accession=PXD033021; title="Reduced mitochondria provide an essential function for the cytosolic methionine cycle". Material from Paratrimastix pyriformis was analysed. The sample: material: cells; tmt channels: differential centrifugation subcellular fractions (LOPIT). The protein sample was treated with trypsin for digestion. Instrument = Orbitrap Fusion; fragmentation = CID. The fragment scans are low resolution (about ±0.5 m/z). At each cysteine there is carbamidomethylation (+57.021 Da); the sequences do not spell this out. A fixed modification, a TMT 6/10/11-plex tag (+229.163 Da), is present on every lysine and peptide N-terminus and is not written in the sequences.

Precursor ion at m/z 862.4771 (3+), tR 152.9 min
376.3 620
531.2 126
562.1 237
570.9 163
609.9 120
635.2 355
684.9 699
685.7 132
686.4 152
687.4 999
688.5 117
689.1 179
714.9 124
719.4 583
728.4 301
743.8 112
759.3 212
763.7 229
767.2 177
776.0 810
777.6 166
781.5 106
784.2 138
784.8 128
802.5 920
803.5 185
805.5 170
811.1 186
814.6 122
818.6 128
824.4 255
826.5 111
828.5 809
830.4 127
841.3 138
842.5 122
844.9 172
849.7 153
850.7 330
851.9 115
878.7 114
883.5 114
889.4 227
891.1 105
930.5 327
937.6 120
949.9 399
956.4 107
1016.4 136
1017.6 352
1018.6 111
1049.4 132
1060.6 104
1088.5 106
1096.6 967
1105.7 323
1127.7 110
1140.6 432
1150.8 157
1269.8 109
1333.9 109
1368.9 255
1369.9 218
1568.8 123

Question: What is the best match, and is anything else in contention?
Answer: YFASLDTIEVSLSQDPTIK
Est. probability: 99%
Lower-ranked matches: none found

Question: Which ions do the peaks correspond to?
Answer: 376.3 is y1, 687.4 is y4, 802.5 is y5, 930.5 is y6, 1017.6 is y7, 830.4 is y13++, 1140.6 is b8, 570.9 is b8++, 1269.8 is b9, 635.2 is b9++, 684.9 is b10++, 728.4 is b11++, 1568.8 is b12, 784.8 is b12++, 828.5 is b13++, 949.9 is b15++, 1049.4 is b17++, 1105.7 is b18++, 719.4 is b11-H2O++, 776.0 is b12-H2O++, 883.5 is b14-H2O++, 1096.6 is b18-H2O++, 688.5 is y4 isotope, 803.5 is y5 isotope, 1018.6 is y7 isotope

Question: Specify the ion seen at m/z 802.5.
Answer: Peak at m/z 802.5, assigned y5: the last 5 residues (DPTIK), charge 1+.

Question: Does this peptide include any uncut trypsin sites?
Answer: No site was missed.